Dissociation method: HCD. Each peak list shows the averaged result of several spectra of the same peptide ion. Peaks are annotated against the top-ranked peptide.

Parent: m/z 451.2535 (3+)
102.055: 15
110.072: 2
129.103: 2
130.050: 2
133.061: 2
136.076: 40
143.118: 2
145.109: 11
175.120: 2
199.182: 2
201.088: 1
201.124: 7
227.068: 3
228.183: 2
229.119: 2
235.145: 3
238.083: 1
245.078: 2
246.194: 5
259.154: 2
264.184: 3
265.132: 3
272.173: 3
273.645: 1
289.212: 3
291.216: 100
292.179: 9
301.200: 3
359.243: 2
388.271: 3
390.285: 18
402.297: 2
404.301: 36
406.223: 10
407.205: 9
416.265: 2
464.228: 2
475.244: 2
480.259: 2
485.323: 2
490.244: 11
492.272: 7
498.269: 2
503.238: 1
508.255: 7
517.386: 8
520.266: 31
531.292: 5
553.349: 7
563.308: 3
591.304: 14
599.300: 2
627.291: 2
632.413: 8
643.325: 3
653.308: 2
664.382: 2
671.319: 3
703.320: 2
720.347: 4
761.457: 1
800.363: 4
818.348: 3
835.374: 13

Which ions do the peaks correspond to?
y1 = 291.216 | y2 = 404.301 | y3 = 517.386 | y4 = 632.413 | y5 = 761.457 | b1 = 292.179 | b2 = 406.223 | b3 = 520.266 | b4 = 591.304 | b5 = 720.347 | b6 = 835.374 | b3-NH3 = 503.238 | b5-NH3 = 703.320 | b6-NH3 = 818.348 | a1 = 264.184 | a3 = 492.272 | a4 = 563.308 | internal AE = 201.088 | internal DL-CO = 201.124 | internal ED-H2O = 227.068 | internal DL = 229.119 | internal ED = 245.078 | E immonium = 102.055 | whole tag = 145.109

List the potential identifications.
{"[iTRAQ4plex]-FNNAEDLIK[iTRAQ4plex]": "almost certain"}

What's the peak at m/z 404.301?
The ion y2 gives the peak at m/z 404.301; it corresponds to the last 2 residues (IK), charge 1+.

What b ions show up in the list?
b1, b2, b3, b4, b5 and b6.

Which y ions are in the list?
y1, y2, y3, y4 and y5.